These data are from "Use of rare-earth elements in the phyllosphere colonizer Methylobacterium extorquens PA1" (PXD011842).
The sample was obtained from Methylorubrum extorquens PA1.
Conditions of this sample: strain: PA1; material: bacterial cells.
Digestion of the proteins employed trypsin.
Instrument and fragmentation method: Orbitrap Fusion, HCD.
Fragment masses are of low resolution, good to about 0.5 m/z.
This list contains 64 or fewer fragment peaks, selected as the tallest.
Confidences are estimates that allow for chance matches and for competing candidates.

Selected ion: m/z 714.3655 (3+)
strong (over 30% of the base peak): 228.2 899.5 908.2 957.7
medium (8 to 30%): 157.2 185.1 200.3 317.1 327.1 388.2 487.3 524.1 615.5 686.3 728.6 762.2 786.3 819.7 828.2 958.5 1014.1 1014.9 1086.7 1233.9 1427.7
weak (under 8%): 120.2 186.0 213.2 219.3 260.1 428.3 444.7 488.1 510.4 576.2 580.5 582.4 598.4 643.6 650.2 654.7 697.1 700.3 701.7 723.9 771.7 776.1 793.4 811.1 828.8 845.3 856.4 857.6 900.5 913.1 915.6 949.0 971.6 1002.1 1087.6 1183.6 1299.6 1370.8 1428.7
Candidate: [+43.0058]-AIVC[+57.0215]NIGHFDNEIQVAGLK (90%)
Calculated monoisotopic mass: 2140.0735 Da; Error: +0.5 ppm; Share of listed intensity explained: 64%; Bonds covered: 14 of 18; Protein match: Adenosylhomocysteinase (ahcY, A9VYP7); Position in protein: 332-350
Peak annotations:
908.2 y16^2+
957.7 y17^2+
228.2 b2
828.2 y15^2+ or b14^2+
327.1 b3
487.3 y5 or b4
615.5 y6
728.6 y7
317.1 y3
388.2 y4
1086.7 y10
200.3 a2
1427.7 y13
762.2 y14-H2O^2+
1233.9 y11
686.3 y12^2+ or a6
1014.1 y18^2+
1087.6 y10 M+1
971.6 y9
260.1 y2
598.4 y6-NH3
1370.8 y12
857.6 y8
913.1 b16^2+
120.2 immonium F
1428.7 y13 M+1